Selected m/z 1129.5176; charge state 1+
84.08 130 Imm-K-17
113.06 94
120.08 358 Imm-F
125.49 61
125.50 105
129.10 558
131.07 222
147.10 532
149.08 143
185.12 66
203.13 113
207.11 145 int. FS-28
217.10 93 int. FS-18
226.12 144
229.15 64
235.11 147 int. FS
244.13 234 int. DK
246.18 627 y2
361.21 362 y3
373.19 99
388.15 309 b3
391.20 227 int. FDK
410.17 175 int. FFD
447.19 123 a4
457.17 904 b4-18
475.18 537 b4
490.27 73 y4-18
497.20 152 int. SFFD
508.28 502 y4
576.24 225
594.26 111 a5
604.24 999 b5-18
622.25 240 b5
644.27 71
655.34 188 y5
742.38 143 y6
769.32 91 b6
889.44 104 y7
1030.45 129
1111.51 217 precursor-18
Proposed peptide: [-17.0265]-QEFSFFDKV - 0.99
Theoretical neutral mass: 1128.5128 Da; Cleavages seen: 6 of 8; From protein: Paired amphipathic helix protein Sin3b (SIN3B, O75182); Residues: 306-314; Protein's organism: Homo sapiens; Observed mass: 1128.510 Da; Stretches of unproven order: Q1-E2, K8-V9

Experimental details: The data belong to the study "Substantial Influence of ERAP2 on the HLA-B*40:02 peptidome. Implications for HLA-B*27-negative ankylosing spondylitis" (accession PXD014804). The sample under study is from Homo sapiens. Sample conditions: strain: HMy2.C1R transfected with HLA-B*40:02; material: B lymphoblastoid cells; extract: HLA class I-bound peptides (W6/32 immunoaffinity, acid elution). Digestion enzyme: none used. Spectra from Q Exactive, fragmentation method HCD.